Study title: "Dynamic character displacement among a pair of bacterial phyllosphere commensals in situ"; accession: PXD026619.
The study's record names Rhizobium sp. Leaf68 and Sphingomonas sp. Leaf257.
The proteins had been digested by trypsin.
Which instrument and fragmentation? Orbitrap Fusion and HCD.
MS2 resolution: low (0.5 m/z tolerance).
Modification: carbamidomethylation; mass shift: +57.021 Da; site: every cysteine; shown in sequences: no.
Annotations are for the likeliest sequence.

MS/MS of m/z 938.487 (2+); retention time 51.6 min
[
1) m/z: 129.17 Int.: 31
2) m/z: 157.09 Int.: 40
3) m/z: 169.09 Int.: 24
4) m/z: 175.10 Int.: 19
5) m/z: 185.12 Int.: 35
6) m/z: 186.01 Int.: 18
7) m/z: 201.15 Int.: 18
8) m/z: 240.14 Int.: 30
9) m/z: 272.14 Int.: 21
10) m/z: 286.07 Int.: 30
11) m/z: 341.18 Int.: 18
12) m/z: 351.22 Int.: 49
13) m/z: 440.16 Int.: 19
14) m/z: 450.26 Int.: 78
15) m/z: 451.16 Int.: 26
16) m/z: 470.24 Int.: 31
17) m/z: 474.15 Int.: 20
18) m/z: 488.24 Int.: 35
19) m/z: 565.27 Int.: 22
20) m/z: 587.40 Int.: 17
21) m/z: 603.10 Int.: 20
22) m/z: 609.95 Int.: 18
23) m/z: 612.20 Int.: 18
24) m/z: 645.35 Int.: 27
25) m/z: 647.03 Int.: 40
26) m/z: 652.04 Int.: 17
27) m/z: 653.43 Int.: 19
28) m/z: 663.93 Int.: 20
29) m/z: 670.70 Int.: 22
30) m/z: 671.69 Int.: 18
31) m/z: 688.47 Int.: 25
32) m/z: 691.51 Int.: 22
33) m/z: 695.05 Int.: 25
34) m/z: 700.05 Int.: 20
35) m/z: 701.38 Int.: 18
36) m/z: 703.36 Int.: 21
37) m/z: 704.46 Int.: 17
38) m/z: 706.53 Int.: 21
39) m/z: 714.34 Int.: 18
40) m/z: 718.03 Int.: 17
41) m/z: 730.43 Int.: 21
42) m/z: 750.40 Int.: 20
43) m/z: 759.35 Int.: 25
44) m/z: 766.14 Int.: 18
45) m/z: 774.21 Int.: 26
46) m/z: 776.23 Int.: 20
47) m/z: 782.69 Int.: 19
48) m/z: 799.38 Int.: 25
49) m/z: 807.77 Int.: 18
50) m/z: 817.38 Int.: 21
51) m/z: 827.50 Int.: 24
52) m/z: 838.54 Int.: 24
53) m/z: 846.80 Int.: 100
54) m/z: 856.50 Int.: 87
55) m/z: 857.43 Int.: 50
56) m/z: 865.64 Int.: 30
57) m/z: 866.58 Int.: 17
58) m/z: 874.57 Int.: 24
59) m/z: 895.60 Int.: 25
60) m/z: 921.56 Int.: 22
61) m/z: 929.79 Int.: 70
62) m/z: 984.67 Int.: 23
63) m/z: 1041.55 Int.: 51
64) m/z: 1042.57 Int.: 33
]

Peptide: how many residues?
The peptide has 18 residues.

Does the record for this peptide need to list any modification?
No, there is none to report.

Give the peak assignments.
129.17	y1-H2O
157.09	a2
185.12	b2
272.14	b3
341.18	b4-H2O
351.22	y3
450.26	y4
451.16	y4 13C
470.24	b5-H2O
488.24	b5
565.27	y5
587.40	b6
645.35	y12(2+)
688.47	b7
695.05	y13(2+)
759.35	y14(2+)
799.38	y7
817.38	b8-H2O
846.80	y16(2+)
856.50	y8
857.43	y8 13C
929.79	parent-H2O(2+)
984.67	y9
1041.55	y10
1042.57	y10 13C

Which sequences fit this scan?
- AISSEVTFGKGPHDVGFK (0.99)

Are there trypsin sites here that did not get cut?
The enzyme failed to cut after K10, giving a count of 1.

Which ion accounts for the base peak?
The ion at m/z 846.80 is y16(2+), corresponding to the last 16 residues (SSEVTFGKGPHDVGFK), charge 2+.

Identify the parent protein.
Ribosome hibernation promoting factor (hpf, A0A147IV15, Sphingomonas sanguinis), residues 35 to 52 (shared; other genes: 1).

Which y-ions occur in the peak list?
y3, y4, y5, y7, y8, y9, y10, y12, y13, y14 and y16.